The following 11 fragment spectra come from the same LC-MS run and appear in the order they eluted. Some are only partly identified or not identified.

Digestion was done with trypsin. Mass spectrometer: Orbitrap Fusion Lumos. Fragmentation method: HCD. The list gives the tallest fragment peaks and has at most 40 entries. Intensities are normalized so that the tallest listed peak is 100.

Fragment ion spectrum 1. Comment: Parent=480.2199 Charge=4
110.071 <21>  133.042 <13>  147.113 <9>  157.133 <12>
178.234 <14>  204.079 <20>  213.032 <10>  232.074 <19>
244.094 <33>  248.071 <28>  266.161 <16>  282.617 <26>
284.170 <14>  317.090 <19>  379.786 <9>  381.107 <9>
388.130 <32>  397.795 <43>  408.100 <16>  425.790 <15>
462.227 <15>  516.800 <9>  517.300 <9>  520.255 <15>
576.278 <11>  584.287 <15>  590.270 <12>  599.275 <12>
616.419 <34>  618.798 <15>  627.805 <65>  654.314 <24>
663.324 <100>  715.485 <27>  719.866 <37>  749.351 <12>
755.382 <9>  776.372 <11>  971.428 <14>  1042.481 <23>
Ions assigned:
110.071	H immonium
133.042	C(cam) immonium
147.113	y1
204.079	int C(+57.02)A-CO
232.074	int C(+57.02)A
248.071	b2
266.161	y2-H2O
284.170	y2
408.100	b3
520.255	y8^2
584.287	y9^2
618.798	y10-H2O^2
627.805	y10^2
654.314	y11-H2O^2
663.324	y11^2
719.866	y12^2
755.382	y13^2
Proposed peptides:
1) SC(+57.02)C(+57.02)AIASQFRADEHHK with an M+1 precursor 99%
Molecular formula: C78H121N27O26S2; Bonds covered: 9 of 15

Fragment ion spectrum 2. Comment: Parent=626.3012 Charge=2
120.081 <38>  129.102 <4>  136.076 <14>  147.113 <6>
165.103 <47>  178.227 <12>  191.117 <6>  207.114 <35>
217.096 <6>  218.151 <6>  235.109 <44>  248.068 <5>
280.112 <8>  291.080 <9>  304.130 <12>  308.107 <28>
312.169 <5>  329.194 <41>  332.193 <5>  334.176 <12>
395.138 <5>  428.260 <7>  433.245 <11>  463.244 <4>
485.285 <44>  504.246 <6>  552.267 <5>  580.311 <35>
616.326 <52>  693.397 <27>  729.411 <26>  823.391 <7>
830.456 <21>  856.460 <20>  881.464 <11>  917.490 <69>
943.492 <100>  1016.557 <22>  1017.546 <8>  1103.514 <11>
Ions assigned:
120.081	F immonium
129.102	y1-H2O
136.076	Y immonium
147.113	y1
218.151	y2
280.112	a2
308.107	b2
332.193	y3
395.138	b3
433.245	y4
463.244	y8-H2O^2
552.267	y9^2
580.311	y5
693.397	y6
856.460	y7
943.492	y8
1103.514	y9
Proposed peptides:
1) FC(+57.02)SYIFTNAK with an M+1 precursor 99%
Molecular formula: C58H83N13O16S; Bonds covered: 9 of 9

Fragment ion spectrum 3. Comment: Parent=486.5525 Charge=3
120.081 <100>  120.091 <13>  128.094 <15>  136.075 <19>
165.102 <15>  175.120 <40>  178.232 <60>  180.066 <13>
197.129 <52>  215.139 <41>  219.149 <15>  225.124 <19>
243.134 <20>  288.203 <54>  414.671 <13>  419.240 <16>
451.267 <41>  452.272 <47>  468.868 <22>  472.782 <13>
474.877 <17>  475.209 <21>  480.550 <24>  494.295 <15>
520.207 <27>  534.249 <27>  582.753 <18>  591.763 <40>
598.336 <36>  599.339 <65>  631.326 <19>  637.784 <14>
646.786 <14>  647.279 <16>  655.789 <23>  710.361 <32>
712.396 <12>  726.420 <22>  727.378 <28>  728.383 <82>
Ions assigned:
120.081	F immonium
175.120	y1
419.240	y3
480.550	parent-H2O^3
534.249	y9^2
582.753	y10-H2O^2
591.763	y10^2
631.326	y5
646.786	y11-H2O^2
647.279	y11-NH3^2
655.789	y11^2
Proposed peptides:
1) FQDGVLEPDFPR, carrying a calcium ion in place of two protons (+37.947 Da) at an undetermined site 90%

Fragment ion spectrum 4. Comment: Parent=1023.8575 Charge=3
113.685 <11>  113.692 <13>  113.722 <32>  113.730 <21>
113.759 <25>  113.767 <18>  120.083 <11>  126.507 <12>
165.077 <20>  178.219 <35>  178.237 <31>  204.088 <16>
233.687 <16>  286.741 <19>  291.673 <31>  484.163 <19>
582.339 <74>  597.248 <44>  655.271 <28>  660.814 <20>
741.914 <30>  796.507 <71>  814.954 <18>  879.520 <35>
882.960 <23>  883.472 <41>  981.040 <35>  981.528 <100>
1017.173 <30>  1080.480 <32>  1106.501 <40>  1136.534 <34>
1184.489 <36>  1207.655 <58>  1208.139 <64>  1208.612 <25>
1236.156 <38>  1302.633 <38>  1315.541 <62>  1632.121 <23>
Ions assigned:
120.083	F immonium
484.163	b4
597.248	b5
741.914	y12^2
796.507	y7
883.472	y15^2
981.528	y17^2
1017.173	parent-H2O^3
1106.501	b11
1136.534	b21^2
1207.655	y22^2
1236.156	y23^2
1302.633	b13
Proposed peptides:
1) HDAC(+57.02)LGPGAQVPVPADFC(+57.02)Q(+0.98)HLPKPVTVR with an M+2 precursor 55%

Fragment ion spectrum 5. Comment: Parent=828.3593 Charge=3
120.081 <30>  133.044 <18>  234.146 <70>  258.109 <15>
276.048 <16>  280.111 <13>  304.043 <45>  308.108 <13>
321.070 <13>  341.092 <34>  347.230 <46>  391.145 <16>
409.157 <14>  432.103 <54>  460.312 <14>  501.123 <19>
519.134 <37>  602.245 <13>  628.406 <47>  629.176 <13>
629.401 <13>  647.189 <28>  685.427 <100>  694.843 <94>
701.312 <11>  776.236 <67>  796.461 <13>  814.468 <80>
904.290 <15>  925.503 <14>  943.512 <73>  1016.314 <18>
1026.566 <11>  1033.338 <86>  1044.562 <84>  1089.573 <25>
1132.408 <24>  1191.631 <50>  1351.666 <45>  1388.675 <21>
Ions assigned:
120.081	F immonium
133.044	a1
234.146	y2
258.109	int QE
280.111	int C(+57.02)F-CO
308.108	int C(+57.02)F
321.070	b2
347.230	y3
391.145	int C(+57.02)FT-H2O
409.157	int C(+57.02)FT
432.103	b3
460.312	y4
501.123	b4-H2O
519.134	b4
628.406	y6
647.189	b5
685.427	y7
776.236	b6
796.461	y8-H2O
814.468	y8
904.290	b7
925.503	y9-H2O
943.512	y9
1016.314	b8-NH3
1033.338	b8
1044.562	y10
1132.408	b9
1191.631	y11
1351.666	y12
Proposed peptides:
1) C(+57.02)C(+57.02)Q(-17.03)SQEQEVC(+57.02)FTEEGPALISK 75%

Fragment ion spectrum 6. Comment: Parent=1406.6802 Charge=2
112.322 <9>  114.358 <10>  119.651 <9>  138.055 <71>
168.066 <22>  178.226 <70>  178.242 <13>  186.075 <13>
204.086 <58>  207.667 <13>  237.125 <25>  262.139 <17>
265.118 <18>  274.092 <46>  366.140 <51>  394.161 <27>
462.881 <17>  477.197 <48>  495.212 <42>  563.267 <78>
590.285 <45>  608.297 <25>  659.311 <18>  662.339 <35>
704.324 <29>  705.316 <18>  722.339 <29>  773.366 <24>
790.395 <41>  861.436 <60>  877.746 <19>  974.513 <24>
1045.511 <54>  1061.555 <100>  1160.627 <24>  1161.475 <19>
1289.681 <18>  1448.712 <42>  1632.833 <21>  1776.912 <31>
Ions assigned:
237.125	a2
262.139	y2
265.118	b2
394.161	b3
477.197	b4-H2O
495.212	b4
563.267	y5
590.285	b5-H2O
608.297	b5
662.339	y6
704.324	b6-H2O
705.316	b6-NH3
722.339	b6
773.366	y7-NH3
790.395	y7
861.436	y8
974.513	y9
1045.511	y20^2
1061.555	y10
1160.627	y11
1448.712	y13
1632.833	y15
1776.912	y17
Proposed peptides:
1) TYETINPTDGSALC(+57.02)QVSLAQVSDVDK with an M+1 precursor 99%
Molecular formula: C118H191N31O46S; Bonds covered: 16 of 25

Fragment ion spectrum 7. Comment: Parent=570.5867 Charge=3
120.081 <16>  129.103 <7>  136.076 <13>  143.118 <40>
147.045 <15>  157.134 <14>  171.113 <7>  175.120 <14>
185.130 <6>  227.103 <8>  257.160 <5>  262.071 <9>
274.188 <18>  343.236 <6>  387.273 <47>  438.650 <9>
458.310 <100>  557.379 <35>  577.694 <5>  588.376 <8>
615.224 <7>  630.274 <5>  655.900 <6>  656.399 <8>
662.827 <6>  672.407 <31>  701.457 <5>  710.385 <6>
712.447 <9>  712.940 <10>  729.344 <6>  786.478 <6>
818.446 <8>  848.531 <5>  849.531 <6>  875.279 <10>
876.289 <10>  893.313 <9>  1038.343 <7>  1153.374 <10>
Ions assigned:
120.081	F immonium
136.076	Y immonium
143.118	a2
157.134	int AL-CO
171.113	b2
175.120	y1
185.130	int AL
257.160	y2-NH3
274.188	y2
387.273	y3
458.310	y4
557.379	y5
672.407	y6
818.446	y7-NH3
875.279	b7
876.289	b7 M+1
1038.343	b8
1153.374	b9
Proposed peptides:
1) GIPEFYDYDVALVR + an iron(III) ion in place of three protons (+52.911 Da) (site open) 90%

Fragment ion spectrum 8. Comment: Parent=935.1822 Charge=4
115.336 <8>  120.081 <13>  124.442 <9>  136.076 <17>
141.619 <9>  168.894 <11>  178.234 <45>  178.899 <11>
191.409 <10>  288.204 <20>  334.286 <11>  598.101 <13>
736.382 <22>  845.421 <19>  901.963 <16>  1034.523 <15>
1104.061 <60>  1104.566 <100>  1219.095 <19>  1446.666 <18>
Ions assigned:
120.081	F immonium
136.076	Y immonium
288.204	y2
736.382	y19^3
845.421	y14^2
901.963	y15^2
1104.061	y19^2
1104.566	y19^2 M+1
1219.095	y21^2
Proposed peptides:
1) SC(+57.02)QAEC(+57.02)SSELFTEPSGYISSLEYPRPYPPDLR with an M+2 precursor 60%

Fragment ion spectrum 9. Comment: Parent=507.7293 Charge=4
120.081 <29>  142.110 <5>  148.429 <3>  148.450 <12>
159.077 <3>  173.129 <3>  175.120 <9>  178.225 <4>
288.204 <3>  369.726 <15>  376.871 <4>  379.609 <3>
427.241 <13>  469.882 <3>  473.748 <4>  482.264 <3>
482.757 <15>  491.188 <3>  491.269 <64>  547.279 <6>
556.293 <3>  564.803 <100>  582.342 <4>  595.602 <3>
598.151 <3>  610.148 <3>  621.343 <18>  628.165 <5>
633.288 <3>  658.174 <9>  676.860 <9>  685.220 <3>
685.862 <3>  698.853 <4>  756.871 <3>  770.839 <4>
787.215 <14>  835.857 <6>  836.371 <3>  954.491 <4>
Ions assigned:
120.081	F immonium
159.077	b2
175.120	y1
288.204	y2
369.726	y5^2
376.871	y8^3
427.241	y6^2
482.264	y7-H2O^2
482.757	y7-NH3^2
491.269	y7^2
556.293	y8-NH3^2
564.803	y8^2
582.342	y4
621.343	y9^2
658.174	b6
676.860	y10-H2O^2
685.862	y10^2
787.215	b7
Proposed peptides:
1) ASSIMDELFQDRFFLR with an iron(III) ion in place of three protons (+52.911 Da); the site is not settled 90%

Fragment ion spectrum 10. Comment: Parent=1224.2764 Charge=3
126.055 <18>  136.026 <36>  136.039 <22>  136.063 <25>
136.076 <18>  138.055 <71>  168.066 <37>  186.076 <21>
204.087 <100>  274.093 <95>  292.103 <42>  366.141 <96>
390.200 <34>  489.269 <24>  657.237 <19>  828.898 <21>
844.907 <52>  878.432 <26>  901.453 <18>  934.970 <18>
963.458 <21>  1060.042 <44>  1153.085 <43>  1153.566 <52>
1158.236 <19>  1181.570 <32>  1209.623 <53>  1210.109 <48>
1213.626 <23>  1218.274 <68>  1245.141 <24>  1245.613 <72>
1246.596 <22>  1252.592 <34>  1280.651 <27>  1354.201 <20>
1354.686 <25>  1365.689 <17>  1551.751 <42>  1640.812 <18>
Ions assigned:
390.200	y3
489.269	y4
828.898	b15^2
844.907	y16^2
878.432	b16^2
901.453	y17^2
934.970	b17^2
963.458	y9
1060.042	b19^2
1153.085	b21^2
1181.570	y11
1209.623	b22^2
1218.274	parent-NH3^3
1245.141	b23^2
1252.592	y12
1280.651	b24^2
1354.201	b25^2
1365.689	y13
1551.751	y15
1640.812	b31^2
Proposed peptides:
1) VVGGEDAERGQFPWQVLLHGEIAAFC(+57.02)GGSIVNEK with an M+1 precursor 90%
Molecular formula: C163H249N45O50S; Bonds covered: 12 of 33

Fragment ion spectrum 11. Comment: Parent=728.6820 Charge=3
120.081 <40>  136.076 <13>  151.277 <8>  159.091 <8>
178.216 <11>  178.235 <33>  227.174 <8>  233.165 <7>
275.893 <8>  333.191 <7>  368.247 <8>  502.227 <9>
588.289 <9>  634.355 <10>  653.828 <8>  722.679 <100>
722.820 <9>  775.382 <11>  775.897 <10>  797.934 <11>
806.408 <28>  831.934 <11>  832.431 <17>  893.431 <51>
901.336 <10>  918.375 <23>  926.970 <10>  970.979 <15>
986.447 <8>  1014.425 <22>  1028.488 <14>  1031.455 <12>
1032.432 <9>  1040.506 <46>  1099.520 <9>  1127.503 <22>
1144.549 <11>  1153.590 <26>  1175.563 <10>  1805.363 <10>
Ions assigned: none
Proposed peptides: unidentified